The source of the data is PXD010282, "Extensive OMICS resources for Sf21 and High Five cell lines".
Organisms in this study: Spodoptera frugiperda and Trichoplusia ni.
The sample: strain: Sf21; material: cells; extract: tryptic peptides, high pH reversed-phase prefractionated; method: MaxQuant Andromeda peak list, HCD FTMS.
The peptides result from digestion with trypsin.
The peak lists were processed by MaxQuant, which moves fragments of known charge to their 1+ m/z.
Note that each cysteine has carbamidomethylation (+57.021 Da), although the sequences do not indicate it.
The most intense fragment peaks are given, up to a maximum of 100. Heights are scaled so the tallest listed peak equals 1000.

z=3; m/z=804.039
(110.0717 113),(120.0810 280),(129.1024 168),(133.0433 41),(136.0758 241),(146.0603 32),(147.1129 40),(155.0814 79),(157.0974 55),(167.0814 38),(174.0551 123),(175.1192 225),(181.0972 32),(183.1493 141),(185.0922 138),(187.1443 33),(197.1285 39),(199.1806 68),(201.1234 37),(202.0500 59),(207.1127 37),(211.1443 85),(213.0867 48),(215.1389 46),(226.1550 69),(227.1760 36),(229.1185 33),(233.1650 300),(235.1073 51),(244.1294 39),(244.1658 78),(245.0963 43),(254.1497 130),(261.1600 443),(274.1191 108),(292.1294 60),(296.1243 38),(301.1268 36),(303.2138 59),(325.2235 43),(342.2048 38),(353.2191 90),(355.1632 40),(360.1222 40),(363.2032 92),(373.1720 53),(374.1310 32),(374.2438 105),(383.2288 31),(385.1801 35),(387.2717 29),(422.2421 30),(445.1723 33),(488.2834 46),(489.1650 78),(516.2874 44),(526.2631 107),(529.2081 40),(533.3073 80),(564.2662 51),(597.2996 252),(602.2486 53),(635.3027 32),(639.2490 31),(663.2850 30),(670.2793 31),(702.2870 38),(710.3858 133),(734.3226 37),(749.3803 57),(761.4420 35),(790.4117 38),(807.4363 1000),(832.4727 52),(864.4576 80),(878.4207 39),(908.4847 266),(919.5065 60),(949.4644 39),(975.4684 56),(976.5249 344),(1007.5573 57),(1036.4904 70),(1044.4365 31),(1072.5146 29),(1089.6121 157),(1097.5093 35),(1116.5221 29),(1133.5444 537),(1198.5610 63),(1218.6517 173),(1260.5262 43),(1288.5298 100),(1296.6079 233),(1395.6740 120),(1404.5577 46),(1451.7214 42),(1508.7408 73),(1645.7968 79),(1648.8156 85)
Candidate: DPM[+15.9949]ELYHGPEW[+31.9898]VTPLATSYR (highly likely, 85%)
PTMs: oxidation on M3 and dioxidation on W11; Molecular formula: C108H156N26O35S; Calculated mass: 2409.0947 Da; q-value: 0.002; Precursor neutral mass: 2409.095 Da; Residues whose order the peaks leave open: D1-P2, P9-W11, T17-Y19
Peak assignments: 110.0717: immonium H, 136.0758: immonium Y, 175.1192: y(1), 185.0922: a(2), 213.0867: b(2), 296.1243: b(3)-CH4SO, 360.1222: b(3), 383.2288: internal TPLA, 445.1723: internal PEW[+31.9898], 489.1650: b(4), 526.2631: y(4), 597.2996: y(5), 602.2486: b(5), 702.2870: b(11)++, 710.3858: y(6), 790.4117: y(7)-NH3, 807.4363: y(7), 908.4847: y(8), 1007.5573: y(9), 1451.7214: y(12), 1508.7408: y(13), 1645.7968: y(14)